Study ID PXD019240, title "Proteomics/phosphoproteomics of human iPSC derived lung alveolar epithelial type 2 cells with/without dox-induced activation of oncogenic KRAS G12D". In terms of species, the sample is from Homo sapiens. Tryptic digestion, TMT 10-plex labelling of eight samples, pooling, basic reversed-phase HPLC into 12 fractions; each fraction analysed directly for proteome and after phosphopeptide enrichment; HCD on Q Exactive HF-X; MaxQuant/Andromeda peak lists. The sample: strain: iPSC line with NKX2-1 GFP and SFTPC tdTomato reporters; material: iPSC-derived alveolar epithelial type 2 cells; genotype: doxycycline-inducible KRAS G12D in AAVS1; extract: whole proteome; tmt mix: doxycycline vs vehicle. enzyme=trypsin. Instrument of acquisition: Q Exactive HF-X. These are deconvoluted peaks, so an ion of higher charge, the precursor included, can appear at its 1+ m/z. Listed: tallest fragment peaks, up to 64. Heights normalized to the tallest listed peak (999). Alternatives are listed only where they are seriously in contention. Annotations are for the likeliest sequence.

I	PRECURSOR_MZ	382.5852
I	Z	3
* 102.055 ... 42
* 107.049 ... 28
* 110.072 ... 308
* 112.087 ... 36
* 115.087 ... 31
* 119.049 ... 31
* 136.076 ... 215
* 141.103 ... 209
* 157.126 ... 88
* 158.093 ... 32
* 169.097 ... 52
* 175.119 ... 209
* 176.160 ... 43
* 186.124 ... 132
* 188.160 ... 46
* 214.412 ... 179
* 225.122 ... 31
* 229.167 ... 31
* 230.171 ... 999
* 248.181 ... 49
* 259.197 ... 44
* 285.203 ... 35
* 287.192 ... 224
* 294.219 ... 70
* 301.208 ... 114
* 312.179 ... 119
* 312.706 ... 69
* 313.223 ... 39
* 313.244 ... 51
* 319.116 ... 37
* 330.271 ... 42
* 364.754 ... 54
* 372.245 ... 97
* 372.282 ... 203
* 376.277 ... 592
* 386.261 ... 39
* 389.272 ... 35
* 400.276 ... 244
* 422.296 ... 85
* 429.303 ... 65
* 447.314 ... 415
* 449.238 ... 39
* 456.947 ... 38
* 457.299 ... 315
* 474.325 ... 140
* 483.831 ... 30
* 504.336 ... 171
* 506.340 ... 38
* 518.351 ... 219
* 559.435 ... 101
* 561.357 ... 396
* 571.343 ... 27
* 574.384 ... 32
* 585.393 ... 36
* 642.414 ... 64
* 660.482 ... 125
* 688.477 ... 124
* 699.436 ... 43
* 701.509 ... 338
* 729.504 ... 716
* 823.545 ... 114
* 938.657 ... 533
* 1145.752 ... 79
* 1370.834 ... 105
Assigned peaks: 376.28 is y1, 447.31 is y2, 504.34 is y3, 561.36 is y4, 585.39 is b4, 642.41 is b5, 699.44 is b6, 429.30 is y2-H2O, 312.71 is b5-H2O++, 230.17 is cleaved tag
First choice: GLGK[TMT6plex]GGAK[TMT6plex]
ID confidence: 95%
Mods: a TMT 6/10/11-plex tag on K4 and a TMT 6/10/11-plex tag on K8
Error: +0.3 ppm
Cleavages seen: 4 of 7
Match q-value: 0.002